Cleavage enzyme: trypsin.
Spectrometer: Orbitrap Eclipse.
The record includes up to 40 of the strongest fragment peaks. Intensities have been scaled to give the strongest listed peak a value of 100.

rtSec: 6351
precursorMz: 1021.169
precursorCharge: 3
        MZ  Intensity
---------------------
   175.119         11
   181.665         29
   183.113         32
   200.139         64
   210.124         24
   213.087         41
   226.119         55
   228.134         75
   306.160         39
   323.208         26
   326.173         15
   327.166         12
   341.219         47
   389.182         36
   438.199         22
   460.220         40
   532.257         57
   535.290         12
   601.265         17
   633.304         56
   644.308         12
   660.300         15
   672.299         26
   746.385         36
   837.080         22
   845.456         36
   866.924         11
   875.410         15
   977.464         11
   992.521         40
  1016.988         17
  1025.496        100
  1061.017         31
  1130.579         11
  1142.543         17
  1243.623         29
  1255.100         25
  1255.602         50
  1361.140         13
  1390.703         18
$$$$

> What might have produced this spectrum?
QVLPDPQYAPGYLNDFGGHFVITPEMR (confidence 99%)

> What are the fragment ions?
175.119: y1
200.139: a2
210.124: b2-H2O
213.087: int(PD)
226.119: int(PQ)
228.134: b2
306.160: y2
323.208: b3-H2O
326.173: int(LPD)
341.219: b3
389.182: int(PQY)
438.199: int(PDPQ)
460.220: int(PQYA)
532.257: y4
535.290: b5-H2O
601.265: int(PDPQY)
633.304: y5
660.300: int(PGYLND)
672.299: int(PDPQYA)
746.385: y6
845.456: y7
866.924: y15^2
992.521: y8
1016.988: y18-NH3^2
1025.496: y18^2
1061.017: y19^2
1142.543: y20^2
1243.623: y11
1255.100: y22^2
1255.602: y22^2 isotope
1361.140: y24^2
1390.703: y12

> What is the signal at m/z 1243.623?
The ion y11 gives the peak at m/z 1243.623; it corresponds to the last 11 residues (GGHFVITPEMR), charge 1+.